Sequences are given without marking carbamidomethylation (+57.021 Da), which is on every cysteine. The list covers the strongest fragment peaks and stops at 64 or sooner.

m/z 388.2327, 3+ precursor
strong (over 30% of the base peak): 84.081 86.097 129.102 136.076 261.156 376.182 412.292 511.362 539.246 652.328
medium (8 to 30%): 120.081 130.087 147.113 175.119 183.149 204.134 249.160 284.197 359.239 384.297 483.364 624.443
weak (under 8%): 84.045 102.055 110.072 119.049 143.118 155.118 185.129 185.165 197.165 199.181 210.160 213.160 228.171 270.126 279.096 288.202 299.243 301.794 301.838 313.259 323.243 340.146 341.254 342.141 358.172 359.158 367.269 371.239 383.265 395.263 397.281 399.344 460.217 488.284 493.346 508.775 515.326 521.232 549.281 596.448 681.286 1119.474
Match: KVLAVLYDGGK [confident, 99%]
Modified residues: none | Bonds covered: 9 of 10 | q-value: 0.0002 | Protein match: Formate dehydrogenase (SMACR_02657, A0A8S9A2M9) | Organism: Sordaria macrospora | Specificity: one end was not made by the enzyme | Order taken from the database: K1-V2
Annotated peaks:
147.113 → y1
204.134 → y2
261.156 → y3
376.182 → y4
539.246 → y5
270.126 → y5^2
652.328 → y6
228.171 → b2
341.254 → b3
412.292 → b4
511.362 → b5
624.443 → b6
129.102 → y1-H2O
130.087 → y1-NH3
358.172 → y4-H2O
359.158 → y4-NH3
521.232 → y5-H2O
210.160 → b2-H2O
323.243 → b3-H2O
395.263 → b4-NH3
493.346 → b5-H2O
313.259 → a3
384.297 → a4
483.364 → a5
596.448 → a6
185.129 → int(LA)
185.165 → int(VL-CO)
213.160 → int(VL)
279.096 → int(YD)
284.197 → int(VLA)
383.265 → int(VLAV)
397.281 → int(LAVL)
84.081 → K-NH3 immonium
86.097 → L/I immonium
136.076 → Y immonium

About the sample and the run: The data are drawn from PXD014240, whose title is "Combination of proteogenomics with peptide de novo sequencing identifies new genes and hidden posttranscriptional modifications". Source species: Sordaria macrospora. Sample details: strain: R19027 (wild type); genotype: wild type; genome: PRJNA391581; material: mycelium; time: 7 days; medium: BMM liquid medium; method: trypsin digestion, pH 8. Proteins were digested with trypsin.